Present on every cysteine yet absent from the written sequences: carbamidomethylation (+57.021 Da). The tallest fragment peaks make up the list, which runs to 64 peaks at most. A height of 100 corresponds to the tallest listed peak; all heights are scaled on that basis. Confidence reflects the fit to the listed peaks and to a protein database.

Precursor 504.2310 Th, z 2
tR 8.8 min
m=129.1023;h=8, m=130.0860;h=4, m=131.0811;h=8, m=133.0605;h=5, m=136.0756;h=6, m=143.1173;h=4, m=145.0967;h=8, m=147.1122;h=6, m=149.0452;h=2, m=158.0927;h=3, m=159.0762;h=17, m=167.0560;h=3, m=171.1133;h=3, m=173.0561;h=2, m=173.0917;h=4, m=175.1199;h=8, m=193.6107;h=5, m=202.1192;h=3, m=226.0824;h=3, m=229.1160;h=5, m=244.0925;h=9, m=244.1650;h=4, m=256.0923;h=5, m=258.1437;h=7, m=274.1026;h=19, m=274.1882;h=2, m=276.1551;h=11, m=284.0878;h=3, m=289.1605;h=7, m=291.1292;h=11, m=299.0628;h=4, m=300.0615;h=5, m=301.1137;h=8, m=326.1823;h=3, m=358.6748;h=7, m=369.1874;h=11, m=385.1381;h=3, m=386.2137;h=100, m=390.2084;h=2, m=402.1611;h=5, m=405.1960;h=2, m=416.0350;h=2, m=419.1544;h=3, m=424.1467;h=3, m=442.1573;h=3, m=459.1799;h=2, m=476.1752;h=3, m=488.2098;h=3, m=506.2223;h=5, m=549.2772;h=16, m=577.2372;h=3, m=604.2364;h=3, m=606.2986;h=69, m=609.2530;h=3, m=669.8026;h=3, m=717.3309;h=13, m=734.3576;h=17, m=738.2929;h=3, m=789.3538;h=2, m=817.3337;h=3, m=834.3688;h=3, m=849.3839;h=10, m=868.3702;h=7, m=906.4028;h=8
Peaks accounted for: 175.12 y1; 289.16 y3; 386.21 y4; 549.28 y5; 606.30 y6; 734.36 y7; 849.38 y8; 906.40 y9; 159.08 b2; 274.10 b3; 402.16 b4; 459.18 b5; 158.09 y1-NH3; 369.19 y4-NH3; 717.33 y7-NH3; 256.09 b3-H2O; 385.14 b4-NH3; 442.16 b5-NH3; 604.24 b6-H2O; 131.08 a2; 173.06 internal GD; 244.09 internal DQ; 301.11 internal GDQ; 136.08 immonium Y
Putative IDs:
  TGDQGYPGGR: confident, 99%
Mods: none
Formula: C41H62N14O16
Calculated mass: 1006.4468 Da
Mass error: +0.6 ppm
Intensity explained: 67%
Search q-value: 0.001
Neutral mass: 1006.447 Da
Specificity: one end was not made by the enzyme
Residues whose order the peaks leave open: none

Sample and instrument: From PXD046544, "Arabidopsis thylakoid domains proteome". In terms of species, the sample is from Arabidopsis thaliana. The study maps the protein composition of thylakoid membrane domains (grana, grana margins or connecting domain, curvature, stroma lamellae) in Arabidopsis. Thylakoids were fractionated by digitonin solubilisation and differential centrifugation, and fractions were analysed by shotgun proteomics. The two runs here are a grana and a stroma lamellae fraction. Recorded for this sample: strain: Col-0; genotype: wild type; material: thylakoid stroma lamellae fraction. Proteins were cut into peptides with trypsin. Tandem mass spectra were obtained on Q Exactive by means of HCD fragmentation.